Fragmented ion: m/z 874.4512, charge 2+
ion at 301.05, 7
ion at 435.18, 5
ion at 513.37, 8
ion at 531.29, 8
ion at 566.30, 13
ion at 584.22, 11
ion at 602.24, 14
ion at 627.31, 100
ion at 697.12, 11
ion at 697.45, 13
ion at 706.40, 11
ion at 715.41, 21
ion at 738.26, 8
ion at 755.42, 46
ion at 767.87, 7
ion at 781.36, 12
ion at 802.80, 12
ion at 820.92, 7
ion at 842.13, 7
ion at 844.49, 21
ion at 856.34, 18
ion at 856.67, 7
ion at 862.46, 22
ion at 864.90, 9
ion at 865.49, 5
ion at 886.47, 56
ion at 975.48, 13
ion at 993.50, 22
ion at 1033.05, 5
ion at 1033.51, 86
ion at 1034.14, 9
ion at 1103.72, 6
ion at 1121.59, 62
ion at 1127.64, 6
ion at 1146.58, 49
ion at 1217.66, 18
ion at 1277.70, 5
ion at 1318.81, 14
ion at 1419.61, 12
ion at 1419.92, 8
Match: SAGITTAIFMQPSAAGPK
Confidence: firm, 99%
Molecular formula: C77H126N20O24S; Monoisotopic mass: 1746.8975 Da; Explained intensity: 79%; Bonds covered: 8 of 17; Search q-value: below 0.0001; From protein: Late endosomal/lysosomal adaptor and MAPK and MTOR activator 5 (AB1Y20_022462, A0AB34JHM5); Location: 75-92; Organism: Prymnesium parvum; Order taken from the database: S1-I4, P12-K18
Identified fragments: b6 at 531.29, b7-H2O at 584.22, b7 at 602.24, y7 at 627.31, b8-H2O at 697.45, b8 at 715.41, y8-NH3 at 738.26, y8 at 755.42, b9-H2O at 844.49, b9 at 862.46, parent-H2O²⁺ at 865.49, y9 at 886.47, b10-H2O at 975.48, b10 at 993.50, y10 at 1033.51, b11-H2O at 1103.72, b11 at 1121.59, y11 at 1146.58, y12 at 1217.66, a13 at 1277.70, y13 at 1318.81, y14 at 1419.61

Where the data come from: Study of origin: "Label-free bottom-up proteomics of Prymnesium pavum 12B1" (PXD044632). Species: Prymnesium parvum. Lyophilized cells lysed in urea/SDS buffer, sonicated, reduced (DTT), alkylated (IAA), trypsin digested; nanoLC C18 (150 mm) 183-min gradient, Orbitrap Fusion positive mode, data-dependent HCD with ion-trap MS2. Sample details: strain: 12B1; material: lyophilized cell pellet; extract: tryptic peptides (urea/SDS lysate). Proteolysis was carried out with trypsin. Instrument used: Orbitrap Fusion. Fragmentation used: CID. Low-resolution MS/MS; allow 0.5 m/z on fragment masses.